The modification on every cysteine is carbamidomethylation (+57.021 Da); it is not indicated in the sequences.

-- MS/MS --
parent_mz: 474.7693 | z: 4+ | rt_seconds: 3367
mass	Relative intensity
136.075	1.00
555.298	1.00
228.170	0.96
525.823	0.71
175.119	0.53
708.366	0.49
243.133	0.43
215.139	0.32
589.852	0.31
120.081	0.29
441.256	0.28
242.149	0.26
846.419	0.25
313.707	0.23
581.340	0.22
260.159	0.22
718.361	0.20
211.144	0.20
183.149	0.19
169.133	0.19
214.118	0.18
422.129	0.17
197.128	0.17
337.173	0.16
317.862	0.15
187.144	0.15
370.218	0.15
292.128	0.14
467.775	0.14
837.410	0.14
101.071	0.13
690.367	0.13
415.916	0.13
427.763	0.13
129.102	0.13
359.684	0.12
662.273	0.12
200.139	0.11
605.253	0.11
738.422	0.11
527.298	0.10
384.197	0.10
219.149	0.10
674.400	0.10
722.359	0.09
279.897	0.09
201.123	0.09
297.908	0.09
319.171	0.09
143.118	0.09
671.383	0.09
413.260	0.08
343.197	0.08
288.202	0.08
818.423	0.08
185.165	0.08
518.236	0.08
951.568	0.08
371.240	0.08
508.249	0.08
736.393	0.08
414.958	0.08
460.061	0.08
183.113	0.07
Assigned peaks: 175.119 y1 +R, 371.240 y3 +PV, 313.707 y5^2 +VR, 427.763 y7^2 +VE, 951.568 y8 +P, 317.862 y8^3, 525.823 y9^2 +V, 589.852 y10^2 +Q, 671.383 y11^2 +Y, 370.218 b4, 441.256 b5 +A, 555.298 b6 +N, 718.361 b7 +Y, 359.684 b7^2, 846.419 b8 +Q, 738.422 y6-NH3, 467.775 y8-NH3^2, 581.340 y10-NH3^2, 120.081 b2-NH3^2, 413.260 a5, 690.367 a7, 818.423 a8, 169.133 int. VP-CO, 197.128 int. VP, 214.118 int. VGG, 292.128 int. YQ, 101.071 Imm-Q, 136.075 Imm-Y
Top candidate: RVGGANYQVPVEVRPVR
Posterior probability: 0.99
Monoisotopic mass: 1895.0490 Da
Precursor mass error: -0.5 ppm
Precursor neutral mass: 1895.048 Da
Order taken from the database: R1-G4, V11-E12, V13-R14, P15-V16

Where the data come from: The enzyme used for digestion was trypsin. The mass spectrometer was Q Exactive HF.